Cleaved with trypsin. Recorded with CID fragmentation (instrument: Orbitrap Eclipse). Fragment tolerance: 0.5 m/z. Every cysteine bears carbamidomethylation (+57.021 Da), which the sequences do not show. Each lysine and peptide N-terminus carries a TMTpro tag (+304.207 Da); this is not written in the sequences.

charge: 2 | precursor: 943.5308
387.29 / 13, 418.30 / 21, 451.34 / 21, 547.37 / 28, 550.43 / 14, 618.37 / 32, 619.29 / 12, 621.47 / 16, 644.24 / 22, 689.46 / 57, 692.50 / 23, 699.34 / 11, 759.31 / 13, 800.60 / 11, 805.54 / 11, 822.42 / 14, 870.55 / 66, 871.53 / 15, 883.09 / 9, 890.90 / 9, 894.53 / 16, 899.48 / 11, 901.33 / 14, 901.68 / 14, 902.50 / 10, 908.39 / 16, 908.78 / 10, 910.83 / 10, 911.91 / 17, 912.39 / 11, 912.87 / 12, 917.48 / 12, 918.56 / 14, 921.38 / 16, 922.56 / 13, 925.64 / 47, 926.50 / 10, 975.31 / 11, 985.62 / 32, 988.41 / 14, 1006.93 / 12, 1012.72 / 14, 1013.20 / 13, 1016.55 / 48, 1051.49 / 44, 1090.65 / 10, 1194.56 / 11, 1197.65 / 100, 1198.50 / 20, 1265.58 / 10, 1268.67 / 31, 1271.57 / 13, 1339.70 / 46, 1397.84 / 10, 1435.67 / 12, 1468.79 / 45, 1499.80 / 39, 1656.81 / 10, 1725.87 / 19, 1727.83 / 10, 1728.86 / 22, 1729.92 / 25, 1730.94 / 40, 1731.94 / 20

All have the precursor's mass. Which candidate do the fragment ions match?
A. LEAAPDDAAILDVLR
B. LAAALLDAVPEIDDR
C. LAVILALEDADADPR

Select A (LEAAPDDAAILDVLR). Count the b and y ions that match: 16 for A, 4 for B and 8 for C.

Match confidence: 99%
Ions assigned:
387.29,y3
870.55,y8
985.62,y9
1197.65,y11
1268.67,y12
1339.70,y13
1468.79,y14
418.30,b1
547.37,b2
618.37,b3
689.46,b4
1016.55,b7
1271.57,b10
1499.80,b12
619.29,b3 13C
871.53,y8 13C
1198.50,y11 13C